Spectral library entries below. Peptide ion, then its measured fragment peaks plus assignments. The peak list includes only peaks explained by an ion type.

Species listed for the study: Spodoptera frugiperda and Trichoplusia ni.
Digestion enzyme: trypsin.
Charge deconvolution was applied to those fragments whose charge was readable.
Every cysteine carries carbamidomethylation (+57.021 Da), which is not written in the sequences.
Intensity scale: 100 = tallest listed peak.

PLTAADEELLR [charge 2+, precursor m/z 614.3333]
183.150 35 a2+
211.145 18 b2+
312.192 10 b3+
605.330 5 parent-H2O++
605.822 4 parent-NH3++
659.374 11 y5+
774.401 6 y6+
845.431 27 y7+
916.476 23 y8+
1017.523 100 y9+
1130.602 21 y10+
Certainty: high, 99%

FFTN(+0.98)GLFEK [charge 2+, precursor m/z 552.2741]
120.081 95 imm(F)
129.103 16 y1-H2O+
147.113 7 y1+
258.146 4 y2-H2O+
267.149 66 a2+
276.157 3 y2+
277.119 3 FE internal
295.145 13 b2+
423.224 14 y3+
593.329 15 y5+
663.308 4 b6-H2O+
708.356 27 y6+
791.397 6 y7-H2O+
809.404 100 y7+
938.457 22 y8-H2O+
956.467 17 y8+
Certainty: high, 99%

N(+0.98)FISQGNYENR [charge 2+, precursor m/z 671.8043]
120.081 4 imm(F)
175.120 3 y1+
201.123 3 IS internal
216.098 2 SQ internal
235.108 32 a2+
263.103 31 b2+
272.135 1 y2-NH3+
289.162 6 y2+
348.193 1 a3+
376.188 3 b3+
418.205 4 y3+
435.224 1 a4+
445.211 1 b4-H2O+
463.217 2 b4+
564.244 1 y4-NH3+
581.267 4 y4+
678.283 1 y5-NH3+
695.308 5 y5+
735.307 2 y6-NH3+
752.333 40 y6+
862.379 4 y7-H2O+
863.366 7 y7-NH3+
880.392 24 y7+
949.408 3 y8-H2O+
950.400 10 y8-NH3+
967.423 100 y8+
1080.507 18 y9+
Certainty: high, 98%

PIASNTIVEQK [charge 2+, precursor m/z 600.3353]
129.103 4 y1-H2O+
147.113 4 y1+
183.149 95 a2+
211.144 40 b2+
257.162 2 y2-H2O+
258.145 8 y2-NH3+
275.172 13 y2+
282.180 13 b3+
374.169 3 ASNT internal
386.205 11 y3-H2O+
404.216 10 y3+
503.282 15 y4+
616.366 3 y5+
918.493 28 y8+
972.503 7 y9-NH3+
989.528 100 y9+
1102.612 21 y10+
Certainty: high, 99%

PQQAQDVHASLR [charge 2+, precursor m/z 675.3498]
175.119 13 y1+
198.124 19 a2+
226.118 60 b2+
288.203 4 y2+
328.164 3 QQA internal
354.177 28 b3+
375.235 11 y3+
425.219 7 b4+
446.272 21 y4+
583.333 36 y5+
668.300 5 b6+
682.401 45 y6+
797.425 37 y7+
908.457 4 y8-NH3+
925.486 48 y8+
996.524 87 y9+
1106.560 14 y10-H2O+
1124.577 100 y10+
1234.619 52 y11-H2O+
1235.605 10 y11-NH3+
1252.642 13 y11+
Certainty: high, 99%